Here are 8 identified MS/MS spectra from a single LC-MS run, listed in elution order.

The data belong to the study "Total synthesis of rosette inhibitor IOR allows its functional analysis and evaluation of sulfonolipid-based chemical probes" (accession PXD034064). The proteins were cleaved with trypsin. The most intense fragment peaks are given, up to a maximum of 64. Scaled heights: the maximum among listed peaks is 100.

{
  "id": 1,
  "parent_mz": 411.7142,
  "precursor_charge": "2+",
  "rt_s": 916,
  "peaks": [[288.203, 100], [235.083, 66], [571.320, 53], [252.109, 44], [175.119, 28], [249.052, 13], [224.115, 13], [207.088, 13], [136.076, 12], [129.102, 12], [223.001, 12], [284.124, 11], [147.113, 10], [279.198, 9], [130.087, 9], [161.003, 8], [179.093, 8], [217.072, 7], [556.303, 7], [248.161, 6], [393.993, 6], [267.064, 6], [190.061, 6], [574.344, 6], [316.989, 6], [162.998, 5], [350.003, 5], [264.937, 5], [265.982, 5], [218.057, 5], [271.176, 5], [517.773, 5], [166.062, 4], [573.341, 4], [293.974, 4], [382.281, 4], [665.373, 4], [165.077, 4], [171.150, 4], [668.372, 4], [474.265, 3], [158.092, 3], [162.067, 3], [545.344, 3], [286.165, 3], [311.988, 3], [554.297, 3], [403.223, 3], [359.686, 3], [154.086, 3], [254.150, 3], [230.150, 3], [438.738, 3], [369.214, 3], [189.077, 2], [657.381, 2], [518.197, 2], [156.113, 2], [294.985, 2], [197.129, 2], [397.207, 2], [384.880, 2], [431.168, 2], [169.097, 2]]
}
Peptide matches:
  NHPADIR: secure
Matched peaks: 288.203 = y2, 235.083 = b2-NH3, 571.320 = y5, 252.109 = b2, 175.119 = y1, 224.115 = a2, 284.124 = PAD internal, 271.176 = y2-NH3, 474.265 = y4, 158.092 = y1-NH3, 286.165 = y5^2, 554.297 = y5-NH3, 518.197 = b5-NH3, 397.207 = PADI internal, 169.097 = PA internal

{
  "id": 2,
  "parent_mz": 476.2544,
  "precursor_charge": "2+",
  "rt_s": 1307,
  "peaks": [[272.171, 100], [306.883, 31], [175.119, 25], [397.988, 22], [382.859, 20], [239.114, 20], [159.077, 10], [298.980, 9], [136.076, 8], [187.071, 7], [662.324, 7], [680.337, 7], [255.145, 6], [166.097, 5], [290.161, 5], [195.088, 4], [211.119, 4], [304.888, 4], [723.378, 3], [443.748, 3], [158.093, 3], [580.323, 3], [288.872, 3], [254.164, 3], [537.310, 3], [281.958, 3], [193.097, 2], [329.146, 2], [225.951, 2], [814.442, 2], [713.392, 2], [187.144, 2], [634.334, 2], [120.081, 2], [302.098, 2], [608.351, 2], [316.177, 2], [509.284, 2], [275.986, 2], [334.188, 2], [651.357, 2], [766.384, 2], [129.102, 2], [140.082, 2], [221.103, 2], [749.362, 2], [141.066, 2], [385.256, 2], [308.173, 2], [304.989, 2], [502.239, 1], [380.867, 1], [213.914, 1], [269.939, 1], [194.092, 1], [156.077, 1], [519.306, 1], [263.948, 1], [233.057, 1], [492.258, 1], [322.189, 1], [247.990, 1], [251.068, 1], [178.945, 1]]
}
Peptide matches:
  HTLGGVDPR: secure
Matched peaks: 272.171 = y2, 175.119 = y1, 239.114 = b2, 662.324 = b7-H2O, 680.337 = b7, 255.145 = y2-NH3, 211.119 = a2, 158.093 = y1-NH3, 254.164 = y2-H2O, 329.146 = GGVD internal, 814.442 = y8, 713.392 = y7, 334.188 = b3-H2O, 221.103 = b2-H2O

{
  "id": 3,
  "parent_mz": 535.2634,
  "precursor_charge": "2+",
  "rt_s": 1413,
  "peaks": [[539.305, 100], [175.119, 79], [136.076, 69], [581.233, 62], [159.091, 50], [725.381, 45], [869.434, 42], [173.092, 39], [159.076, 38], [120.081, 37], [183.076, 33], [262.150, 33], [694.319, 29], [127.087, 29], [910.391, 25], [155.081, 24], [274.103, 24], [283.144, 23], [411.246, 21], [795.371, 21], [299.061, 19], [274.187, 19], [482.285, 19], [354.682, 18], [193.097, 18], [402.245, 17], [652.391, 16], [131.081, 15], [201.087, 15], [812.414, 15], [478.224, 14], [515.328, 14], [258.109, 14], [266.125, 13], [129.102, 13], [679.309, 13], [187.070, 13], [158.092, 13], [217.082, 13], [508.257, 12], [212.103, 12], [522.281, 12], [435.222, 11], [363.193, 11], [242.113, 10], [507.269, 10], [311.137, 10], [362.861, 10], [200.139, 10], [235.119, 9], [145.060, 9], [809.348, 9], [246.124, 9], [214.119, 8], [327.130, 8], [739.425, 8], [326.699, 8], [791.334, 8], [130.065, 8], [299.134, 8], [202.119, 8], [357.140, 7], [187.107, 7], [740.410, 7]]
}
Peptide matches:
  EAGSWGAHVR: secure
Matched peaks: 539.305 = y5, 175.119 = y1, 159.091 = Imm-W, 725.381 = y6, 869.434 = y8, 173.092 = a2, 183.076 = b2-H2O, 411.246 = y3, 274.187 = y2, 482.285 = y4, 354.682 = y6-NH3^2, 201.087 = b2, 812.414 = y7, 258.109 = b3, 266.125 = GAH internal, 158.092 = y1-NH3, 522.281 = y5-NH3, 435.222 = y8^2, 363.193 = y6^2, 145.060 = GS internal, 327.130 = b4-H2O

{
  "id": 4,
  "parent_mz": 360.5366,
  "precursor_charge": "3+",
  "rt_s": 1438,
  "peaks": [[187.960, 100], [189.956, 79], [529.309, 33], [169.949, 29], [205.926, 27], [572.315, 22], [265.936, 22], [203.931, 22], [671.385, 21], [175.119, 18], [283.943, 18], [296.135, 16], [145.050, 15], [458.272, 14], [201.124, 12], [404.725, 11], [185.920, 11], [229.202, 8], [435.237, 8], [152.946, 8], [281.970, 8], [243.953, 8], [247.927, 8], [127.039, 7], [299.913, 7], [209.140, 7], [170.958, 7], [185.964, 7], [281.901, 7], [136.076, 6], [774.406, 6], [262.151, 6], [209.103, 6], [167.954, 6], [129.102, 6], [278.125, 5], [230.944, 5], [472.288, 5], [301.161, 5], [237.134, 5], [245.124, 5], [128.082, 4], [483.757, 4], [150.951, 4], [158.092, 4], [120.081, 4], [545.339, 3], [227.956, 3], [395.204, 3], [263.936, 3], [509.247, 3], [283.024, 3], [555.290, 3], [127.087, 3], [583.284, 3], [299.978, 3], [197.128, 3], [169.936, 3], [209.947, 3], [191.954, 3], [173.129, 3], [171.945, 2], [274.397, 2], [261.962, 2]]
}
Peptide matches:
  ISAHVNPVSR: secure
Matched peaks: 572.315 = y5, 671.385 = y6, 175.119 = y1, 458.272 = y4, 201.124 = b2, 404.725 = y7^2, 262.151 = y2, 245.124 = y2-NH3, 483.757 = y9^2, 158.092 = y1-NH3, 555.290 = y5-NH3, 173.129 = a2

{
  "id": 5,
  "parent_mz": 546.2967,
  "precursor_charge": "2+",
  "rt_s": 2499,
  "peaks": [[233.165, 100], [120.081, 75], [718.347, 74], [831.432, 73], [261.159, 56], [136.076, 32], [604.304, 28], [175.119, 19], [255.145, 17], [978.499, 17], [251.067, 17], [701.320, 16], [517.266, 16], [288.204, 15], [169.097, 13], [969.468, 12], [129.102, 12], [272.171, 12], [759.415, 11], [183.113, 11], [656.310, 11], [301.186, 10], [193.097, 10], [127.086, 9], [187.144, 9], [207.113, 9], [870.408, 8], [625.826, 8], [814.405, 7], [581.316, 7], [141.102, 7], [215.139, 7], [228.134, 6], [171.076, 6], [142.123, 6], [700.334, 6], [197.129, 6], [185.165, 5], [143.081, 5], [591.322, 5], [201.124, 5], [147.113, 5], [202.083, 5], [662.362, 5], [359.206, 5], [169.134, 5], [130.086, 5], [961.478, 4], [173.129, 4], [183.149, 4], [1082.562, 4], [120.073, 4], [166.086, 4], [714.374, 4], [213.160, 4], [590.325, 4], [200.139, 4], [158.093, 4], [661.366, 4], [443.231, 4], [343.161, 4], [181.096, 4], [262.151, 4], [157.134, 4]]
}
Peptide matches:
  IFINSGTSPR: secure
Matched peaks: 233.165 = a2, 120.081 = Imm-F, 718.347 = y7, 831.432 = y8, 261.159 = b2, 604.304 = y6, 175.119 = y1, 255.145 = y2-NH3, 978.499 = y9, 701.320 = y7-NH3, 272.171 = y2, 814.405 = y8-NH3, 228.134 = IN internal, 700.334 = y7-H2O, 202.083 = NS internal, 359.206 = y3, 961.478 = y9-NH3, 200.139 = IN-CO internal, 158.093 = y1-NH3, 343.161 = GTSP internal

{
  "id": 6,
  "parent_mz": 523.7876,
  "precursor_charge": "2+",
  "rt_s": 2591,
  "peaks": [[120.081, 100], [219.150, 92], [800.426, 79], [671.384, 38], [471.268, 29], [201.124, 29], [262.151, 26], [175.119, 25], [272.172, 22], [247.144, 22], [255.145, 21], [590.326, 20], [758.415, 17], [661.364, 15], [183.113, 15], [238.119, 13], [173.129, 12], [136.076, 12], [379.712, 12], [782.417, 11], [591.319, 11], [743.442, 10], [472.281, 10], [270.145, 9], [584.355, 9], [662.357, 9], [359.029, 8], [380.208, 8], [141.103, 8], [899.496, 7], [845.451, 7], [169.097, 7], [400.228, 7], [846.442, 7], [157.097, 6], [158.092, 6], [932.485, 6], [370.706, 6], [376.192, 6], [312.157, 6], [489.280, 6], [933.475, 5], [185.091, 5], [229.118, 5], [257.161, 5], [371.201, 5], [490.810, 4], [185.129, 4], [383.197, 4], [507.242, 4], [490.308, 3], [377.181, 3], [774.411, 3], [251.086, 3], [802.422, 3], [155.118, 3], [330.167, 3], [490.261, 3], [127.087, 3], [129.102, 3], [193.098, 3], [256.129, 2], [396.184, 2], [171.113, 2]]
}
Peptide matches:
  FVESIAQPR: secure
Matched peaks: 120.081 = Imm-F, 219.150 = a2, 800.426 = y7, 671.384 = y6, 471.268 = y4, 175.119 = y1, 272.172 = y2, 247.144 = b2, 255.145 = y2-NH3, 782.417 = y7-H2O, 584.355 = y5, 899.496 = y8, 400.228 = y3, 158.092 = y1-NH3, 312.157 = ESI-H2O internal, 229.118 = VE internal, 185.129 = IA internal, 330.167 = ESI internal
Apparently also in the isolation window: LSSPATLNSR (2+, m/z 523.29): 201.124 = b2, 262.151 = y2, 376.192 = y3, 489.280 = y4, 590.326 = y5, 661.364 = y6, 758.415 = y7, 845.451 = y8, 932.485 = y9

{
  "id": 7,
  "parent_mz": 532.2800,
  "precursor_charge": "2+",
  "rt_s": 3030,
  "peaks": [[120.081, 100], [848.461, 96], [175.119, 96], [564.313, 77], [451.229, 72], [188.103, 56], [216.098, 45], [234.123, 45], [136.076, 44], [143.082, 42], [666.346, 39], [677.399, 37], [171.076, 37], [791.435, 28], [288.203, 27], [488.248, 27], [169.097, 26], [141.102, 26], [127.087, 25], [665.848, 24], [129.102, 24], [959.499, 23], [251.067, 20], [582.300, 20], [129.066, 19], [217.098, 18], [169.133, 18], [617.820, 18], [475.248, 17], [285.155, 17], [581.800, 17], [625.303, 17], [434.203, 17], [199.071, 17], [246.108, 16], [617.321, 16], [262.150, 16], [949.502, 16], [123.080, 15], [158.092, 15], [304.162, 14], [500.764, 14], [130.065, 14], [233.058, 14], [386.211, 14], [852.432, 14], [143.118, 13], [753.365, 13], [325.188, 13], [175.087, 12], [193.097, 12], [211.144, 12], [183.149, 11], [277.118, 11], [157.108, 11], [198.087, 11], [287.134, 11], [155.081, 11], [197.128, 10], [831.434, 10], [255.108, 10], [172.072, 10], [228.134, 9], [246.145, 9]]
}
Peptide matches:
  NTGNLIFER: secure
Matched peaks: 120.081 = Imm-F, 848.461 = y7, 175.119 = y1, 564.313 = y4, 451.229 = y3, 188.103 = a2, 216.098 = b2, 677.399 = y5, 791.435 = y6, 285.155 = GNL internal, 434.203 = y3-NH3, 199.071 = b2-NH3, 949.502 = y8, 158.092 = y1-NH3, 304.162 = y2, 277.118 = FE internal, 157.108 = y1-H2O, 198.087 = b2-H2O, 287.134 = y2-NH3, 831.434 = y7-NH3, 255.108 = b3-H2O, 172.072 = GN internal, 228.134 = NL internal

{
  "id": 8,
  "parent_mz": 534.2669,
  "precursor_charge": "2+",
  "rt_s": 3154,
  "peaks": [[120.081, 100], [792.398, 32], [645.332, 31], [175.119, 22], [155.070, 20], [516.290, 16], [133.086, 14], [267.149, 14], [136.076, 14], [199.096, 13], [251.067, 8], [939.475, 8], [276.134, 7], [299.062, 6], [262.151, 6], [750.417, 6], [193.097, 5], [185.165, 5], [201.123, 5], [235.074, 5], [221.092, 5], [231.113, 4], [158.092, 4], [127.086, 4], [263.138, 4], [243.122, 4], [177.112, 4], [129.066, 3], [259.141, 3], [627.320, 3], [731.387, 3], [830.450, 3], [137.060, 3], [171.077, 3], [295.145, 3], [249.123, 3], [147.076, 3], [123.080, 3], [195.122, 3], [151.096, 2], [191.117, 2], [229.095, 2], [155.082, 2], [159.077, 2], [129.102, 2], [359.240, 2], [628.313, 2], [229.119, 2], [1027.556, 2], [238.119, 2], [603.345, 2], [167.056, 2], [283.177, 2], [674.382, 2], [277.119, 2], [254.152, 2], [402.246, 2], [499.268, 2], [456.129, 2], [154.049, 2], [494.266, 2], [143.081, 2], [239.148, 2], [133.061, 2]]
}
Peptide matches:
  GAFFENNLR: secure
Matched peaks: 120.081 = Imm-F, 792.398 = y6, 645.332 = y5, 175.119 = y1, 516.290 = y4, 267.149 = FF-CO internal, 939.475 = y7, 276.134 = b3, 158.092 = y1-NH3, 129.066 = b2, 627.320 = y5-H2O, 295.145 = FF internal, 249.123 = FE-CO internal, 229.095 = NN internal, 277.119 = FE internal, 402.246 = y3